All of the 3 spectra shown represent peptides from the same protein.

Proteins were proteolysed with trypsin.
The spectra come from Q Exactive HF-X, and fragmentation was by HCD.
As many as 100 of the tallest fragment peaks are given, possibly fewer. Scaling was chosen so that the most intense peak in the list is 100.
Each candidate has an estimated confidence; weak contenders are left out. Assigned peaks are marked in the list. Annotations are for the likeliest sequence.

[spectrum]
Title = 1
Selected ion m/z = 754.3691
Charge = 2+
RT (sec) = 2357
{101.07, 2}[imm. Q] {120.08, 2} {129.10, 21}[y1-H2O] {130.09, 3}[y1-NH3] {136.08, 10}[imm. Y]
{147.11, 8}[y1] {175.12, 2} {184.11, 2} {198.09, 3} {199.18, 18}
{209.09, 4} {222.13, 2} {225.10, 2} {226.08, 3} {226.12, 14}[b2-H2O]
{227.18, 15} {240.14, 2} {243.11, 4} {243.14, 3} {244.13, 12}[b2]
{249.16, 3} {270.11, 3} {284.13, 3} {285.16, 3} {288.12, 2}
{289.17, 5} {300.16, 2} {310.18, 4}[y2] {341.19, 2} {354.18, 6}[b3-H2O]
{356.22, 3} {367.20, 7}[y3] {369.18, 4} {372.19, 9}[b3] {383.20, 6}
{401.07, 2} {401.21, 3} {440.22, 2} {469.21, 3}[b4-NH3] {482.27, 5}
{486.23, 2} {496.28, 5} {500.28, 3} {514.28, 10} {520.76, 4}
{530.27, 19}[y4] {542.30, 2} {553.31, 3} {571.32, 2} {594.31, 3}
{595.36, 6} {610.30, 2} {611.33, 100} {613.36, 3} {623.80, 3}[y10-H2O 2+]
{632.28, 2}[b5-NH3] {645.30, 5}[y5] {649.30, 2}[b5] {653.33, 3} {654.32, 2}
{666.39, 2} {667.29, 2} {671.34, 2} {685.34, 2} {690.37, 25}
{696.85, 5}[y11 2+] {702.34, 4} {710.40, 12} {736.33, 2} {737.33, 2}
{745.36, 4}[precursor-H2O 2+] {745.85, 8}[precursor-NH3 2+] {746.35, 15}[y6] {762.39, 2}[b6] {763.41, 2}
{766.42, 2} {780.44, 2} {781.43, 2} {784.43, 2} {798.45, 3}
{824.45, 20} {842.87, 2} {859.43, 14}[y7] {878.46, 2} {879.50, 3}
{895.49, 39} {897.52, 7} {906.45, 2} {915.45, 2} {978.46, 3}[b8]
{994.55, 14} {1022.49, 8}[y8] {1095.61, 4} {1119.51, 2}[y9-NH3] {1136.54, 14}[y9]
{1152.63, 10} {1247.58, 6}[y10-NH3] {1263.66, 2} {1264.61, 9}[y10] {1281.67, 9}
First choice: DKQNYLTDYGYK 0.99
Another precursor seems to contribute: ILEGTVANVPPQGGR (2+, m/z 754.42): y1 175.12, b2 227.18, y3 289.17, b3 356.22, y6 611.33, b6 613.36, y7 710.40, b8 798.45, y8 824.45, y9 895.49, b9 897.52, y10 994.55, y11 1095.61, y12 1152.63, y13 1281.67

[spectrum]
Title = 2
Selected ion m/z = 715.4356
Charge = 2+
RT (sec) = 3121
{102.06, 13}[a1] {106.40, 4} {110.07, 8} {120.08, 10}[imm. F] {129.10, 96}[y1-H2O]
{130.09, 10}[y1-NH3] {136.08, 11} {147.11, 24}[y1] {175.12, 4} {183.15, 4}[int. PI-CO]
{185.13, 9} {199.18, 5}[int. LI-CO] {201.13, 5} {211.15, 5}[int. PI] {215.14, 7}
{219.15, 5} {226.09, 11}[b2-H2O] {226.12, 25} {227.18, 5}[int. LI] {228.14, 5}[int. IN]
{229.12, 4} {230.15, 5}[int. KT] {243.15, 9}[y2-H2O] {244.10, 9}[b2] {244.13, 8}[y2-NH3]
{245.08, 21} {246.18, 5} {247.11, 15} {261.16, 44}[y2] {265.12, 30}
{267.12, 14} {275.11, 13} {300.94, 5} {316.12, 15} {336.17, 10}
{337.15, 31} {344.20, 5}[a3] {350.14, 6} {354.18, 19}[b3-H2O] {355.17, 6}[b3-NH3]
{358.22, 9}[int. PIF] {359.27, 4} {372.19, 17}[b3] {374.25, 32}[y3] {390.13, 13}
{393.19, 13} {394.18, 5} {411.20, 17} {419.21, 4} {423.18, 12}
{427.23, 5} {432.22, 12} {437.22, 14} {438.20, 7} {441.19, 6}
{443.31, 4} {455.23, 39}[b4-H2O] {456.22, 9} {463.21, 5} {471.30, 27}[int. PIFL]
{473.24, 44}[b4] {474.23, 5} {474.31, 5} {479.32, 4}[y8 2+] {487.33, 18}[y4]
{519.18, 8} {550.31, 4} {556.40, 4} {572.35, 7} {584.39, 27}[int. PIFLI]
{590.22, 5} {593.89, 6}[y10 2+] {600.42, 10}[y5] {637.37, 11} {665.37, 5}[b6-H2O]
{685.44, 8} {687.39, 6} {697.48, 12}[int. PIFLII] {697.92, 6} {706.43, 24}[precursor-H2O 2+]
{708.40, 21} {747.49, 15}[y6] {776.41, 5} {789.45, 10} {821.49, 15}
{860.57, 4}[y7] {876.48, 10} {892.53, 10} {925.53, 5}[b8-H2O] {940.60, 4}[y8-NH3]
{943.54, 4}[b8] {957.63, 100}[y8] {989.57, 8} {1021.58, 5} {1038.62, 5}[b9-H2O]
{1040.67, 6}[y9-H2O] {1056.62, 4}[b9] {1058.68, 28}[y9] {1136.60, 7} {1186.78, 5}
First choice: ENKTPIFLIINK 0.99

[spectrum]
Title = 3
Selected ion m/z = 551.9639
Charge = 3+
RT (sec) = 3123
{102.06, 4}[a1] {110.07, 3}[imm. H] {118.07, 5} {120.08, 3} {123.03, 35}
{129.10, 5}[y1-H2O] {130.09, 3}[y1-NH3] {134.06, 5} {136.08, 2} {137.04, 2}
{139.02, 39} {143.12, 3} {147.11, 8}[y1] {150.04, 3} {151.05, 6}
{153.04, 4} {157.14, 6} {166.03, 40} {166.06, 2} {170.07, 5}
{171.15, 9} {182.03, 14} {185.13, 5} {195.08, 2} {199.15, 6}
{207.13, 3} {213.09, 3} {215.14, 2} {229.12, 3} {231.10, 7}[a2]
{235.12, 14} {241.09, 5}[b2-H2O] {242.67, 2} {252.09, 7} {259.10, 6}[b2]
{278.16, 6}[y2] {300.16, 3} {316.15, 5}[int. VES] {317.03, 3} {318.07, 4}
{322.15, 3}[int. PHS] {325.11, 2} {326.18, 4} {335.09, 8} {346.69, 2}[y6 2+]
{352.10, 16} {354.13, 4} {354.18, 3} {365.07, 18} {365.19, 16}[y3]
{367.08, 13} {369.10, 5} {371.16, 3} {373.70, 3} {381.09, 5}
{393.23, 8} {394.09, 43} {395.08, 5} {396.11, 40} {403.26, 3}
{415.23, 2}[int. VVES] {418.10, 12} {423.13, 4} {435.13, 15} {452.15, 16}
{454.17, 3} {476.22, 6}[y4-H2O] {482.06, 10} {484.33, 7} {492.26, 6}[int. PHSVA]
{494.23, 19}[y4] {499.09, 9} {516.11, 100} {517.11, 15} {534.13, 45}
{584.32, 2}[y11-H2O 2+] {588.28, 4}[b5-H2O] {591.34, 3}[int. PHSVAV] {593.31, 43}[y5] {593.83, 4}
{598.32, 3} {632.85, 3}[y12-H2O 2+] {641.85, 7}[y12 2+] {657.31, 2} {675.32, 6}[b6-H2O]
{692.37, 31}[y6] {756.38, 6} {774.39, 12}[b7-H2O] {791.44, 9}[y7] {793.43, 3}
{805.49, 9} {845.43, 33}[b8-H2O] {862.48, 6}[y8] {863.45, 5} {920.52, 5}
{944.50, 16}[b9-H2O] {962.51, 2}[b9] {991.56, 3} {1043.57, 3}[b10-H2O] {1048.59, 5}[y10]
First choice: EEIPHSVAVVVESMK 0.99
Another precursor seems to contribute: LADPSLFLTK (2+, m/z 552.83): b2 185.13, b3 300.16, y7 805.49, y8 920.52, y9 991.56

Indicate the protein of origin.
GTPase Era (era, A0AAW8RC94, Carnobacterium divergens).

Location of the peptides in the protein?
ENKTPIFLIINK (112-123), EEIPHSVAVVVESMK (205-219), DKQNYLTDYGYK (284-295).

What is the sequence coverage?
Sequence coverage is 13% (39 of 299 residues).